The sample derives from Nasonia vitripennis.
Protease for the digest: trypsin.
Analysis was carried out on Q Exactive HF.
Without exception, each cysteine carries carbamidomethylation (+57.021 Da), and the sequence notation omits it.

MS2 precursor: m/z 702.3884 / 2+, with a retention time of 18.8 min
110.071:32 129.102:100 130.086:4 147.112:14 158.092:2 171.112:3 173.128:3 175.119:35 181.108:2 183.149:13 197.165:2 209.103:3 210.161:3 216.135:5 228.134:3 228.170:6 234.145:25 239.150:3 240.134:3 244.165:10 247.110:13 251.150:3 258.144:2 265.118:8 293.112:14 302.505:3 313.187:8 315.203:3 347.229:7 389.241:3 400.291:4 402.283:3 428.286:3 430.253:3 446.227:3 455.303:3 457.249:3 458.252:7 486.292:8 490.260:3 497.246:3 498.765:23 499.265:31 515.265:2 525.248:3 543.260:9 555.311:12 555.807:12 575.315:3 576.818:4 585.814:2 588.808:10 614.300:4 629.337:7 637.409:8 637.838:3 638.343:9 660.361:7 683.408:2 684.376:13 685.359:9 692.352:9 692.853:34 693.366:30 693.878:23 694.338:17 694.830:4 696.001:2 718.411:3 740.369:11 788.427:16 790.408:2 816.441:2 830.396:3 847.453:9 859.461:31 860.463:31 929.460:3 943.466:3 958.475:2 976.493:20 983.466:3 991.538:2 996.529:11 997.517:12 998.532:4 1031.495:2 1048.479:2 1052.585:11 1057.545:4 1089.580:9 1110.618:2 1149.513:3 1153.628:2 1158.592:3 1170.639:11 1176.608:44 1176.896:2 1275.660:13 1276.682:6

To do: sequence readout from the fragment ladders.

Charge 2+ and m/z 702.3884 put the neutral mass of the precursor at 1402.762 Da.

The y ladder begins at 19.018 (water plus a proton) and is read from the C-terminus:
y1 147.112: +128.094 = K
y2 234.145: +87.033 = S
y3 347.229: +113.084 = L/I
y? 718.411: +371.182 = a gap of unknown composition
y? 847.453: +129.042 = E
y? 976.493: +129.040 = E
y? 1089.580: +113.087 = L/I
y? 1176.608: +87.028 = S
Last y ion to MH+: 227.16 = a gap consistent with K + V

Beginning at a proton (1.007), read the b ions from the N-terminus:
b2 228.170: +227.163 = a gap consistent with K + V
b3 315.203: +87.033 = S
b4 428.286: +113.083 = L/I
b? 929.460: +501.174 = a gap of unknown composition
b? 1057.545: +128.085 = K
b? 1170.639: +113.094 = L/I
Remainder from the last b ion to MH+ minus water: 215.12 = a gap consistent with K + S

From b 929.460, y 718.411 and the neutral mass: 243.09 = a gap consistent with D + Q, or E + N, or G + W

That gives <227.163>SLEE<243.09>KLSK; these steps do not settle the rest. L stands for leucine or isoleucine, which have the same mass.

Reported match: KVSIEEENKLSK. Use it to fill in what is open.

The gap of 227.163 is KV, calculated 227.163.
The gap of 243.09 is EN, calculated 243.086.
Calculated mass 1402.767 Da; observed 1402.762 Da.

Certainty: confident
Peak annotations: 129.102 (y1-H2O); 130.086 (y1-NH3); 147.112 (y1); 210.161 (b2-H2O); 216.135 (y2-H2O); 228.170 (b2); 234.145 (y2); 315.203 (b3); 347.229 (y3); 400.291 (a4); 428.286 (b4); 576.818 (b10-H2O++); 588.808 (y10++); 629.337 (b11++); 638.343 (y11++); 693.878 (precursor-NH3++); 718.411 (y6); 847.453 (y7); 929.460 (b8); 958.475 (y8-H2O); 976.493 (y8); 1057.545 (b9); 1089.580 (y9); 1158.592 (y10-H2O); 1170.639 (b10); 1176.608 (y10)